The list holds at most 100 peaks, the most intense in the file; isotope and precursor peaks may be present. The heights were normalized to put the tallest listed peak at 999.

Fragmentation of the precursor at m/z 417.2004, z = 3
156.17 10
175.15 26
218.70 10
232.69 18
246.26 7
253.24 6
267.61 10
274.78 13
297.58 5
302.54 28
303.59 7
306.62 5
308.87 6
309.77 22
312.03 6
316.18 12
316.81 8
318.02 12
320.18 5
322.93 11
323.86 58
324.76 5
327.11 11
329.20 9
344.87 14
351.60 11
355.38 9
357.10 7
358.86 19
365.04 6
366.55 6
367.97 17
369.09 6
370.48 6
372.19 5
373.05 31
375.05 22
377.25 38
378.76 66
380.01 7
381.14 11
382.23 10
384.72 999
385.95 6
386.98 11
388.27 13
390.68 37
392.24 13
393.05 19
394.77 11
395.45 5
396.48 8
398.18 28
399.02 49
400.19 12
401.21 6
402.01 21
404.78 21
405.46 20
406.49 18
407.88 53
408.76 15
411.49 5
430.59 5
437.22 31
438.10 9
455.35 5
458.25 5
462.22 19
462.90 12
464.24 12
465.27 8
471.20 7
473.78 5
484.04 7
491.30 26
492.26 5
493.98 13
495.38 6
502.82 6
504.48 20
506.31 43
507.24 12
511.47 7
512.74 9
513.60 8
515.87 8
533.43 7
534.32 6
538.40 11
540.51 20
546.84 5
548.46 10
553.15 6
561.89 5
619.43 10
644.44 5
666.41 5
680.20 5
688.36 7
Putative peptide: GLRHS(ph)LEMAR (99%)
Mods: phosphorylation on S5 | Elemental formula: C48H85N18O17PS | Precursor mass error: -0.4 ppm | Explained intensity: 52% | Cleavages seen: 3 of 9 | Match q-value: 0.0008 | Observed mass: 1248.579 Da
Peak annotations: 175.15 y1 | 377.25 y3 | 506.31 y4 | 437.22 b7^2 | 491.30 y8-H3PO4^2 | 323.86 b6-H3PO4^2 | 384.72 p-H3PO4^3 | 507.24 y4 13C

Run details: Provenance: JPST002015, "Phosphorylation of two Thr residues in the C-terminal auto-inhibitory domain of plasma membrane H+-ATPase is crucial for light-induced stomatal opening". The sample under study is from Arabidopsis thaliana. The sample: material: guard cell protoplasts; extract: phosphopeptides (HAMMOC enrichment). Enzyme: trypsin. Mass spectrometer: LTQ Orbitrap. Expect fragment mass errors of up to 0.5 m/z.